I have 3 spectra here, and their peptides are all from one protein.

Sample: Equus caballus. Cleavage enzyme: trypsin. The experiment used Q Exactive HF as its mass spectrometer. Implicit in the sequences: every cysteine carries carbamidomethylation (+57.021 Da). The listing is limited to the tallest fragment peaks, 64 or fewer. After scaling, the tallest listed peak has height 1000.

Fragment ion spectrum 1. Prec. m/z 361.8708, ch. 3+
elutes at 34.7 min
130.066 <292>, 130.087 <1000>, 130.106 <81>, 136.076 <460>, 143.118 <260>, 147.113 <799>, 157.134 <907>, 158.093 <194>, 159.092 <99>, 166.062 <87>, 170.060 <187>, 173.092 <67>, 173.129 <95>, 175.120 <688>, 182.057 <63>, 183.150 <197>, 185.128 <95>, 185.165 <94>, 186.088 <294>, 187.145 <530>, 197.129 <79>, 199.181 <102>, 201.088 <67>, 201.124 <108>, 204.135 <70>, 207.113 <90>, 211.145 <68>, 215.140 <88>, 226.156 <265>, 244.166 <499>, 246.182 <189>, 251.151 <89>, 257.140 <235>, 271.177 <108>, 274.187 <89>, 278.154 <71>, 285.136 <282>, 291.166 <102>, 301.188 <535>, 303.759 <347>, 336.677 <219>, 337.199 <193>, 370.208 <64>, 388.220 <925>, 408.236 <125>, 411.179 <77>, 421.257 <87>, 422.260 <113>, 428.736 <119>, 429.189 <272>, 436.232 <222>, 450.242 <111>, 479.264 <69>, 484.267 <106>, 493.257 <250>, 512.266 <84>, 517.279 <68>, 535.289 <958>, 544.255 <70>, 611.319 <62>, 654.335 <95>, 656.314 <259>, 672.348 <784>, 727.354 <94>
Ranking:
- LAGGLHFSGPK (near certain, 99%)
Ions assigned: y(1)-17 = 130.087 | y(1) = 147.113 | a(2) = 157.134 | b(2) = 185.128 | int. AGG = 186.088 | y(2)-18 = 226.156 | y(2) = 244.166 | int. LH = 251.151 | int. HF-28 = 257.140 | int. HF = 285.136 | y(3) = 301.188 | y(6)^2 = 336.677 | y(4)-18 = 370.208 | y(4) = 388.220 | int. HFSG = 429.189 | y(9)^2 = 450.242 | y(5)-18 = 517.279 | y(5) = 535.289 | y(6)-18 = 654.335 | y(6) = 672.348

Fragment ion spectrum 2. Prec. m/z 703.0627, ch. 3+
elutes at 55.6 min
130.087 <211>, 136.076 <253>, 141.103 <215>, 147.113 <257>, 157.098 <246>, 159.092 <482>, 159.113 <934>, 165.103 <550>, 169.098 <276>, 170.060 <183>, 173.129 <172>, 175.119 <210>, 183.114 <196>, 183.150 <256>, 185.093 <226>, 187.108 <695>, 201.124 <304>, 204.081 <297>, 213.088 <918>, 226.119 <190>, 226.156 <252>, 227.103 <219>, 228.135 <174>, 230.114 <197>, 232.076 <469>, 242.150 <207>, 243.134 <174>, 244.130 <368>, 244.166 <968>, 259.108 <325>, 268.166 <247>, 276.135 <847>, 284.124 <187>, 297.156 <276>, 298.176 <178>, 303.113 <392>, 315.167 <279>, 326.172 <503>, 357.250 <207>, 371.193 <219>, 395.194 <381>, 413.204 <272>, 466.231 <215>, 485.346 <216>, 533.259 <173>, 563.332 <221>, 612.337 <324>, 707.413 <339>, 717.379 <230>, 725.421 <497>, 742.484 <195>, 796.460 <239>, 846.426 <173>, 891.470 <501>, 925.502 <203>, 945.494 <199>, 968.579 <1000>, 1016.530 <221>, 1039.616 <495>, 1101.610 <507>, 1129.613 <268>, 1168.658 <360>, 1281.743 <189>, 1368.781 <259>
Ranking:
- VSVGAPDLSLEAPEGSIKLPK (near certain, 99%)
Ions assigned: y(1)-17 = 130.087 | y(1) = 147.113 | a(2) = 159.113 | b(2)-18 = 169.098 | b(2) = 187.108 | int. GAP = 226.119 | y(2)-18 = 226.156 | int. VGA = 228.135 | int. SVG = 244.130 | y(2) = 244.166 | b(3)-18 = 268.166 | int. APD = 284.124 | int. SVGA = 315.167 | int. PDL = 326.172 | y(3) = 357.250 | int. PDLS = 413.204 | y(4) = 485.346 | int. PEGSIK = 612.337 | y(7) = 742.484 | y(9) = 968.579 | y(10) = 1039.616 | y(11) = 1168.658 | y(12) = 1281.743 | y(13) = 1368.781
Likely interfering peptide: FQLAVEALEQEK (2+), giving b(2) = 276.135 | y(4) = 533.259 | y(6) = 717.379 | y(7) = 846.426 | y(8) = 945.494 | y(9) = 1016.530 | y(10) = 1129.613

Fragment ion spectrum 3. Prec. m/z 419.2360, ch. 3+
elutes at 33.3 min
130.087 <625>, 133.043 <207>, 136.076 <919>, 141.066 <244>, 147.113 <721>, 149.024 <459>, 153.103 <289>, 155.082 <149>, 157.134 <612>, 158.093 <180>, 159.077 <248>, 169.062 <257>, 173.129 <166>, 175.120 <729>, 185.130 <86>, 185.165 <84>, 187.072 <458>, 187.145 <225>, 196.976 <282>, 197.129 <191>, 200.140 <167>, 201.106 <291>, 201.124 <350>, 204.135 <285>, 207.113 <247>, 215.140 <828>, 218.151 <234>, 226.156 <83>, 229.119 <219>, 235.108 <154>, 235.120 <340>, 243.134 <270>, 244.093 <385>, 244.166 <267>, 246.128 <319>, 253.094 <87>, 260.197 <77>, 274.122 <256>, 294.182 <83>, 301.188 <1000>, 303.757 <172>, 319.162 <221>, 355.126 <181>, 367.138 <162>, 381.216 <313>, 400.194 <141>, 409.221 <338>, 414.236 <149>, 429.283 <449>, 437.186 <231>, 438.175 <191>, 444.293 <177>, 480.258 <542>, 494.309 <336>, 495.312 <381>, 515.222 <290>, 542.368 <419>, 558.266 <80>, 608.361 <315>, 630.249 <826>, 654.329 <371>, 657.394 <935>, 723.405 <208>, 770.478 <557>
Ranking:
- LEGGELDLKGPK (near certain, 99%)
Ions assigned: y(1)-17 = 130.087 | y(1) = 147.113 | a(2) = 215.140 | y(2)-18 = 226.156 | b(2) = 243.134 | int. EGG = 244.093 | y(2) = 244.166 | y(3) = 301.188 | int. DLKG = 414.236 | y(4) = 429.283 | y(5) = 542.368 | y(6) = 657.394 | y(7) = 770.478
Likely interfering peptide: RENDDFASFR (3+), giving y(1) = 175.120 | b(3) = 400.194 | y(3) = 409.221 | y(4) = 480.258 | b(4) = 515.222 | b(5) = 630.249

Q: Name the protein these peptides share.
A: AHNAK nucleoprotein (AHNAK, A0A3Q2HJF2).